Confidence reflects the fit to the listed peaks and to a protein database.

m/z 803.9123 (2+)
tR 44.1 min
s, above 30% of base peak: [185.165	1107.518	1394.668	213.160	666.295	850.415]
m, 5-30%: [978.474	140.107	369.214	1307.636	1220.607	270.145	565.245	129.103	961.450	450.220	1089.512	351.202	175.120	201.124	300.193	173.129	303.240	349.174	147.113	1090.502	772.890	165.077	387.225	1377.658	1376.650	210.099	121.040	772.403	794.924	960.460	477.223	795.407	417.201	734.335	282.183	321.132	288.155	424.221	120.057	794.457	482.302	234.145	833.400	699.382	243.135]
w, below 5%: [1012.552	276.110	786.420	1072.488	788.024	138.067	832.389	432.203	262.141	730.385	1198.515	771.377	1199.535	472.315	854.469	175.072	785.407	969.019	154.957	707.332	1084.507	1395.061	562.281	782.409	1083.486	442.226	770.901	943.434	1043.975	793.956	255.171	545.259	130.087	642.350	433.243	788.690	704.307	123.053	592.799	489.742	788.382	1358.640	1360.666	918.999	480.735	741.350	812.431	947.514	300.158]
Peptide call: VISSIEQK(prop)TDTSDK
Match confidence: 0.90
Alternatives: none in contention
Modifications: propionylation on K8
Formula: C67H115N17O28
Error: +0.2 ppm
Explained intensity: 70%
Protein's organism: Homo sapiens
Assignments:
  129.103 y1-H2O
  130.087 y1-NH3
  147.113 y1
  173.129 internal-IS-CO
  175.072 internal-SS
  185.165 a2
  201.124 internal-IS
  213.160 b2
  243.135 internal-IE
  262.141 y2
  270.145 internal-ISS-H2O
  282.183 b3-H2O
  288.155 internal-ISS
  300.193 b3
  349.174 y3
  369.214 b4-H2O
  387.225 b4
  417.201 y7-NH3^2
  450.220 y4
  480.735 y8-H2O^2
  482.302 b5-H2O
  489.742 y8^2
  545.259 y9-H2O^2
  565.245 y5
  666.295 y6
  795.407 precursor-NH3^2
  850.415 y7
  960.460 y8-H2O
  961.450 y8-NH3
  978.474 y8
  1089.512 y9-H2O
  1090.502 y9-NH3
  1107.518 y9
  1220.607 y10
  1307.636 y11
  1376.650 y12-H2O
  1377.658 y12-H2O 13C
  1394.668 y12

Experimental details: Derived from Homo sapiens. The proteins were cleaved with trypsin. Run on Q Exactive HF, fragmented with HCD.